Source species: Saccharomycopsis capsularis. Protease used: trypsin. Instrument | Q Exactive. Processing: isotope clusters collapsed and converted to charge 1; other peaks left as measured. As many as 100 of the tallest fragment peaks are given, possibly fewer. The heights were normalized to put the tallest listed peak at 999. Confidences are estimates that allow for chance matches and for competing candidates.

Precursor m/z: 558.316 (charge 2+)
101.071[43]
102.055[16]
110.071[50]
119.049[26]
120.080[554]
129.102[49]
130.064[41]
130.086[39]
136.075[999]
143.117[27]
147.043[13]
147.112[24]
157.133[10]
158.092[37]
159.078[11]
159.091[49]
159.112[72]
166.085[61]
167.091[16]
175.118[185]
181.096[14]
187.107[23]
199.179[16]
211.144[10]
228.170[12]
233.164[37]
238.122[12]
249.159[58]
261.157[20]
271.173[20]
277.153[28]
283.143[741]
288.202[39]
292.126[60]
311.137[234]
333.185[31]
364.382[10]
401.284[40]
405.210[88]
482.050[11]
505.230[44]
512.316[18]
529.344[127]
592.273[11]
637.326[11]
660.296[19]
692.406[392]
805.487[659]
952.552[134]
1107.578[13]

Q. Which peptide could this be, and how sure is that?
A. YFLYQILR 99%

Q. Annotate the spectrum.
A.
175.118  y1
288.202  y2
401.284  y3
529.344  y4
692.406  y5
805.487  y6
952.552  y7
311.137  b2
158.092  y1-NH3
271.173  y2-NH3
512.316  y4-NH3
283.143  a2
233.164  internal-FL-CO
249.159  internal-LY-CO
261.157  internal-FL
277.153  internal-LY
292.126  internal-YQ
405.210  internal-LYQ
101.071  imm. Q
120.080  imm. F
136.075  imm. Y